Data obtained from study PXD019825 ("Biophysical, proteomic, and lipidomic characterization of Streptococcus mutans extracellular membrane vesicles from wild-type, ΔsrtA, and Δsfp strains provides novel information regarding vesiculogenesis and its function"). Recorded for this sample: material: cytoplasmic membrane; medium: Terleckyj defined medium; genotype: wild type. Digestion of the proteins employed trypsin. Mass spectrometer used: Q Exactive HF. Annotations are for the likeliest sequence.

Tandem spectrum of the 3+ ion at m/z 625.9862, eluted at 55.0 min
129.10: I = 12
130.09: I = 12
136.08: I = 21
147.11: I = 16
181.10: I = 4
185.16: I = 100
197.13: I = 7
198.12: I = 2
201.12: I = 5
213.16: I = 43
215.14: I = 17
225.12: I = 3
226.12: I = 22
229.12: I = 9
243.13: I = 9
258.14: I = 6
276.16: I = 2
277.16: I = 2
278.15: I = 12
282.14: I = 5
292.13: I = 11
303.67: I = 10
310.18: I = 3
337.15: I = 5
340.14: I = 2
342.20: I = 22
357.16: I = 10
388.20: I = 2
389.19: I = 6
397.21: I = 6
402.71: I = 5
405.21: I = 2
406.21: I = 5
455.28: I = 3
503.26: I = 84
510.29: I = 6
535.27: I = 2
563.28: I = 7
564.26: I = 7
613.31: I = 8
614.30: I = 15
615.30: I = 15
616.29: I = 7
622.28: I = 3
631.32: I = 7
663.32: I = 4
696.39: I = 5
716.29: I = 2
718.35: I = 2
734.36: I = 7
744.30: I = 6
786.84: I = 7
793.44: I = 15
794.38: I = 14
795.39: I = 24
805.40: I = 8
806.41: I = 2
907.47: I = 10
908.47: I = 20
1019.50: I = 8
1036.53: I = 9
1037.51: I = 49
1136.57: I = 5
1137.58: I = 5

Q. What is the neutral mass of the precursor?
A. 1874.937 Da = 3 × (m/z − 1.00728).

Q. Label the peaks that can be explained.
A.
129.10 → y1-18
130.09 → y1-17
136.08 → immonium Y
147.11 → y1
225.12 → b2-17
282.14 → b5-18(2+)
310.18 → y2
340.14 → int(AMH)
397.21 → y3
402.71 → b8-18(2+)
510.29 → y4
563.28 → y10(2+)
564.26 → b5-17
663.32 → b6-17
696.39 → y6
734.36 → b7-17
793.44 → y7
805.40 → b8-17
907.47 → y8
1019.50 → b10-64
1036.53 → y9-18
1037.51 → y9-17

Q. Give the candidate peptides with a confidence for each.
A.
#1 QLAMHVAAM(ox)NPSVLSYK - 0.99
Likely also present: LVELYQPQMK [z=2] - b2 213.16, y2 278.15, b3 342.20, y3 406.21, b4 455.28, y4 503.26, y5 631.32